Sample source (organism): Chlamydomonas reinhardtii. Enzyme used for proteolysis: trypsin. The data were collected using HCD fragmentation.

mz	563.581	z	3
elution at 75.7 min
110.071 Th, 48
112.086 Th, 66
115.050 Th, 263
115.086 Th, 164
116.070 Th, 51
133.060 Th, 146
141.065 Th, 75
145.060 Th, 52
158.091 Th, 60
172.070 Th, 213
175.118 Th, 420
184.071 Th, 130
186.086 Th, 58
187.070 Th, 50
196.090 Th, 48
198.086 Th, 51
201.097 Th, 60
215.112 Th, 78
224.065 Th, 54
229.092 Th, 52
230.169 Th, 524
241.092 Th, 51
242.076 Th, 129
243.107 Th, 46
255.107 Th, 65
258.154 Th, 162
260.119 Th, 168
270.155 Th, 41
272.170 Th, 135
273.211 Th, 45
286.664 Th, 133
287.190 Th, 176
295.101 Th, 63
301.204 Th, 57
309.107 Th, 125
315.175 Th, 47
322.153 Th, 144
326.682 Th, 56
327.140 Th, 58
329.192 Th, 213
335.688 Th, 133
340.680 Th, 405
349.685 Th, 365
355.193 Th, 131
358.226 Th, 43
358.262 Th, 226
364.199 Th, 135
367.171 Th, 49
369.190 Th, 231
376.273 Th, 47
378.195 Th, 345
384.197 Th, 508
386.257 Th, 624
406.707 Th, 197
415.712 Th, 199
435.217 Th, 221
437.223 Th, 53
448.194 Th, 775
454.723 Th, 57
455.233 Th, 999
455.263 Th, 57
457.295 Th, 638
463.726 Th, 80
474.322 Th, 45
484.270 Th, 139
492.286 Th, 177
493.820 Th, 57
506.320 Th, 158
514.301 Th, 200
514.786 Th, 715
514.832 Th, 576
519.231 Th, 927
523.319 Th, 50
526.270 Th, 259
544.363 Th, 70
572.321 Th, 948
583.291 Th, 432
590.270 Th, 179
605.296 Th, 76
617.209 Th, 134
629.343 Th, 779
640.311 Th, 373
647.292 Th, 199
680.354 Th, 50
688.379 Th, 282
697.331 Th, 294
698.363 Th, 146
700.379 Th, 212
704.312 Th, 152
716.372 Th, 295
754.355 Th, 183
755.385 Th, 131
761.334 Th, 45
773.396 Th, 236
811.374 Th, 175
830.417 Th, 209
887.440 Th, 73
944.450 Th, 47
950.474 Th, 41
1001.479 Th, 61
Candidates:
#1 (+229.16)-GVADGSGGGGGAAGS(+79.97)M(+15.99)R (prob. 99%)
Modifications: a TMT 6/10/11-plex tag on the N-terminus, phosphorylation on S15 and oxidation on M16
Chemical formula: C59[13C]4H107N21[15N]O28PS
Backbone bonds with an ion: 14 of 16
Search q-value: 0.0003
Source protein: Uncharacterized protein (CHLRE_16g683147v5, A0A2K3CW18)
Position in protein: 620-636
Measured neutral mass: 1687.721 Da
Stretches of unproven order: A13-S15
Interpreted peaks:
y1	175.12
y2	322.15
y5	617.21
y5++	309.11
b1	287.19
b2	386.26
b3	457.30
b4	572.32
b5	629.34
b6	716.37
b7	773.40
b8	830.42
b9	887.44
b10	944.45
b11	1001.48
y1-NH3	158.09
y2-CH4SO	258.15
y3-H3PO4++	196.09
y4-H3PO4	448.19
y5-H3PO4	519.23
y5-H3PO4++	260.12
y6-H3PO4	590.27
y7-H3PO4	647.29
y8-H3PO4	704.31
y9-H3PO4	761.33
b6-H2O	698.36
b7-H2O	755.39
a2	358.26
a6	688.38
int(GGG)	172.07
int(GGA)	186.09
int(GGGG)	229.09
int(GGGA)	243.11
immonium R-NH3	112.09
whole tag	230.17